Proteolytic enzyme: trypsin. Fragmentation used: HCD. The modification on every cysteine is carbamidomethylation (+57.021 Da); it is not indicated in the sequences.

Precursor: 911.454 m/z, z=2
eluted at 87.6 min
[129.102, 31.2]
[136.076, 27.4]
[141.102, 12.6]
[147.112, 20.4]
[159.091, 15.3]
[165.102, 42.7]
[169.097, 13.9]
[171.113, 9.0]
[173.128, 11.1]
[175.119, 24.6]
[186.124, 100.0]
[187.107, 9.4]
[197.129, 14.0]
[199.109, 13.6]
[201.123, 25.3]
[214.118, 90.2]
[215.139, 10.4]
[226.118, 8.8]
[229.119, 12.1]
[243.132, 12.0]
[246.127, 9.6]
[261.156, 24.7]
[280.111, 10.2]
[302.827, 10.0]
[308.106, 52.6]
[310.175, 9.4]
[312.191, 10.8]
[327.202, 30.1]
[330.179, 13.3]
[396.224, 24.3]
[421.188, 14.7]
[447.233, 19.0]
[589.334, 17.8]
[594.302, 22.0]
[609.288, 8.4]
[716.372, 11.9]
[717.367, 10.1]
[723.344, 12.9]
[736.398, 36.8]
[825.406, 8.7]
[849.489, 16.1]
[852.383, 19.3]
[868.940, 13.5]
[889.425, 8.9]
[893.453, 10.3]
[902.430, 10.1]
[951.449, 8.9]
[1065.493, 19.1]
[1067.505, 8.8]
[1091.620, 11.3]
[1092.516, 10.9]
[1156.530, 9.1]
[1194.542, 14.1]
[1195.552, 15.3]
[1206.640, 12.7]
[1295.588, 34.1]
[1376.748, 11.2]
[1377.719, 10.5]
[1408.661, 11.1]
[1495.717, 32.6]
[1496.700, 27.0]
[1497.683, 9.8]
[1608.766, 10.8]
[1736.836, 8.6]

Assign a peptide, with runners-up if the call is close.
NVISLTENVEEFWNK (confidence 99%)

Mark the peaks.
147.11: y1
261.16: y2
447.23: y3
594.30: y4
723.34: y5
852.38: y6
951.45: y7
1065.49: y8
1194.54: y9
1295.59: y10
1408.66: y11
1495.72: y12
214.12: b2
327.20: b3
129.10: y1-H2O
310.18: b3-NH3
396.22: b4-H2O
186.12: a2
173.13: int IS-CO
197.13: int LT-H2O
201.12: int IS
215.14: int LT
229.12: int VE
159.09: imm. W
1195.55: y9 isotope